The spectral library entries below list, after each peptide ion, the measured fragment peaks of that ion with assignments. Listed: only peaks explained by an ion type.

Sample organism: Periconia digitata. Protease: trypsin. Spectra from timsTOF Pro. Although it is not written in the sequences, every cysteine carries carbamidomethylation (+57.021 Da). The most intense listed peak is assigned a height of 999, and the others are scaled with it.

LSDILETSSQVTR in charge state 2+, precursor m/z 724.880
316.14	216	b3+
375.23	35	y3+
401.23	133	a4+
429.23	220	b4+
503.29	30	y4+
510.76	89	y9++
524.31	88	b5-H2O+
542.32	184	b5+
659.32	63	y12-H2O++
671.36	205	b6+
677.35	423	y6+
754.40	30	b7-H2O+
772.41	174	b7+
778.40	971	y7+
841.43	31	b8-H2O+
889.44	62	y8-H2O+
907.44	850	y8+
1002.53	47	y9-H2O+
1020.53	999	y9+
1056.53	26	b10-H2O+
1133.61	104	y10+
1335.68	82	y12+
How sure: confident

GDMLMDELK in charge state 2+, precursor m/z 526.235
260.20	20	y2+
304.10	18	b3+
360.15	63	internal-DML
399.17	12	b4-H2O+
486.25	18	y4-H2O+
504.26	163	y4+
530.20	28	b5-H2O+
617.29	23	y5-H2O+
635.30	963	y5+
730.37	19	y6-H2O+
748.39	999	y6+
774.27	51	b7-H2O+
879.42	220	y7+
How sure: confident

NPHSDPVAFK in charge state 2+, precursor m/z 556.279
294.18	10	y2+
349.15	33	b3+
365.21	55	y3+
437.18	41	internal-PHSD
441.72	22	y8-H2O++
442.22	30	y8-NH3++
499.25	119	y9++
533.21	39	b5-H2O+
534.19	15	b5-NH3+
547.28	128	p-H2O++
547.76	229	p-NH3++
551.22	102	b5+
561.33	120	y5+
659.34	12	y6-NH3+
676.37	63	y6+
745.39	11	y7-H2O+
747.33	39	b7+
763.40	247	y7+
800.36	15	b8-H2O+
801.35	33	b8-NH3+
818.37	64	b8+
882.44	36	y8-H2O+
900.44	999	y8+
947.44	17	b9-H2O+
965.44	47	b9+
1111.54	640	p+
How sure: confident